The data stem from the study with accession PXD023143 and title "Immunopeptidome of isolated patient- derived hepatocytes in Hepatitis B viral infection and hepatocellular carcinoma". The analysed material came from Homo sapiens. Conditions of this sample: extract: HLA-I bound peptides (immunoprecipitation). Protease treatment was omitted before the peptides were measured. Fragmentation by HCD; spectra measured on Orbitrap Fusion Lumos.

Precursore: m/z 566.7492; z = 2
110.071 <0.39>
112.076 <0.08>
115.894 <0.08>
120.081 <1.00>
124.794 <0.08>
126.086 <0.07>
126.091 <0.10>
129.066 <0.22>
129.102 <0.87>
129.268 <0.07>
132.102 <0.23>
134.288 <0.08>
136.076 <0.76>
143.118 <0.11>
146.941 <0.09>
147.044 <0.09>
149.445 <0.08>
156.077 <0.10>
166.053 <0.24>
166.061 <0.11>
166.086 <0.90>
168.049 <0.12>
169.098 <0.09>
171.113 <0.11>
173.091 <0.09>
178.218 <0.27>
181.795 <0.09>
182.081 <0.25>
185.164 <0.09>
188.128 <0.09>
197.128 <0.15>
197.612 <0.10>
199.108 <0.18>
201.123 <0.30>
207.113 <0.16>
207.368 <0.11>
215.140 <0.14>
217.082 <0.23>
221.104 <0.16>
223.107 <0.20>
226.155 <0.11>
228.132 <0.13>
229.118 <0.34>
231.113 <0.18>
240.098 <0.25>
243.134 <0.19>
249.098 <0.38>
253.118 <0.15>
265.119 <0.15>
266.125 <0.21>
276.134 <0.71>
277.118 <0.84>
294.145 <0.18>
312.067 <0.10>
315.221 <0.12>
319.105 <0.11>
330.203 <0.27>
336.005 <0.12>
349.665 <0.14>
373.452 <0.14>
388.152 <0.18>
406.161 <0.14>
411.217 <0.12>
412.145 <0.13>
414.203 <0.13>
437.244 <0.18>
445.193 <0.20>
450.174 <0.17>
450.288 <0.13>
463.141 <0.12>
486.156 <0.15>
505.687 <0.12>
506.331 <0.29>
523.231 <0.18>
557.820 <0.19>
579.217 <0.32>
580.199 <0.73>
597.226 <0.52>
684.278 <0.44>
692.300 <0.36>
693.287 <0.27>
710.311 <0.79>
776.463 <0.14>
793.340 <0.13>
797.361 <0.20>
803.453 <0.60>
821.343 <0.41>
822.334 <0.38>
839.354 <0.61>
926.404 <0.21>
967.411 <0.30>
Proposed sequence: QHSDELEQF (99%)
Modified residues: none
Monoisotopic mass: 1131.4833 Da
Bond coverage: 5 of 8
From protein: Rho guanine nucleotide exchange factor 6 (ARHGEF6, Q15052)
Protein's organism: Homo sapiens
Precursor neutral mass: 1131.484 Da
What each peak is:
110.071,imm H
120.081,imm F
166.086,y1
249.098,b2-NH3
266.125,b2
276.134,y2-H2O
277.118,y2-NH3
294.145,y2
406.161,y3-NH3
445.193,internal SDEL
450.174,b4-H2O
579.217,b5-H2O
580.199,b5-NH3
597.226,b5
692.300,b6-H2O
693.287,b6-NH3
710.311,b6
821.343,b7-H2O
822.334,b7-NH3
839.354,b7
967.411,b8